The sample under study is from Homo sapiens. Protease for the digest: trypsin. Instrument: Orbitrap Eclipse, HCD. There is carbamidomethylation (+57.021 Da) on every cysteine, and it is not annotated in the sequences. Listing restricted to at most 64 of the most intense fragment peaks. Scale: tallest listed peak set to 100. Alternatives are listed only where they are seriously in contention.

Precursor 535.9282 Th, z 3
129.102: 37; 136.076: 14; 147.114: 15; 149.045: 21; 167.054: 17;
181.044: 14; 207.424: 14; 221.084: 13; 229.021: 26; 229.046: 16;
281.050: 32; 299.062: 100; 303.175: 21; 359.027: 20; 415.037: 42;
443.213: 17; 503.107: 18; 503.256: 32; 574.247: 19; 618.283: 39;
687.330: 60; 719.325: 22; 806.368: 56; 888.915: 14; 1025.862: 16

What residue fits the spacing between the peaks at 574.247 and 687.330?
The step is 113.083; leucine or isoleucine (L/I) has residue mass 113.084 and matches it.

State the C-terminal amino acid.
That is arginine (R).

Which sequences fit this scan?
1. KADGSDLISTDAEQR [0.99]

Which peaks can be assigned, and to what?
| m/z | ion |
|---|---|
| 303.175 | y2 |
| 503.256 | y4 |
| 574.247 | b6 |
| 618.283 | y5 |
| 687.330 | b7 |
| 719.325 | y6 |
| 806.368 | y7 |